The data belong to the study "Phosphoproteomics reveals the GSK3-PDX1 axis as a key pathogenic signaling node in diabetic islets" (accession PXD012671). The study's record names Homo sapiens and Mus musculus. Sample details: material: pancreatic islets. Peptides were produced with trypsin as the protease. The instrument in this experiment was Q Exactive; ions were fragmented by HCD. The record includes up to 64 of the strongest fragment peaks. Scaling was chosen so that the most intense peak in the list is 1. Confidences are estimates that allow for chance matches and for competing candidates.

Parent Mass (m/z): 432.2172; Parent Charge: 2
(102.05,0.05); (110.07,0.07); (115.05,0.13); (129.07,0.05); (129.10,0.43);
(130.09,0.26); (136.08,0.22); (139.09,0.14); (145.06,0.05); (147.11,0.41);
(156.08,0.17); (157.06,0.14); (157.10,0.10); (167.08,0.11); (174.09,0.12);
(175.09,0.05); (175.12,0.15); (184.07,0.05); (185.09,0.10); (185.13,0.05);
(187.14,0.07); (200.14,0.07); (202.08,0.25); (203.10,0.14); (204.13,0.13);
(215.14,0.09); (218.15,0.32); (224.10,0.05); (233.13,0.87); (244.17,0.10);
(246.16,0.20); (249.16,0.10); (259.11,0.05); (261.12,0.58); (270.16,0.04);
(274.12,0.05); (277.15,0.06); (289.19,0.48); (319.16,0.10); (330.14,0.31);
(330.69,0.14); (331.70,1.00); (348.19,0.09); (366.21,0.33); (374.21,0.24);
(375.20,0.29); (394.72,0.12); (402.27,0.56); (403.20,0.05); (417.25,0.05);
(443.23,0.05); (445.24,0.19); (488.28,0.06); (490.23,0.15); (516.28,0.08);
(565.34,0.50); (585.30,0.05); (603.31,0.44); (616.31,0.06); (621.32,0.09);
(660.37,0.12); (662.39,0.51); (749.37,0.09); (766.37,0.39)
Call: PYIDEAR, 0.99
Mods: none
Precursor mass error: +1.6 ppm
Bonds covered: 6 of 6
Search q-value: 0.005
Precursor neutral mass: 862.420 Da
Interpreted peaks:
- y1 +R, 175.12
- y2 +A, 246.16
- y3 +E, 375.20
- y4 +D, 490.23
- y5 +I, 603.31
- y6 +Y, 766.37
- b2 +PY, 261.12
- b3 +I, 374.21
- y5-H2O, 585.30
- a2, 233.13
- immonium E, 102.05
- immonium Y, 136.08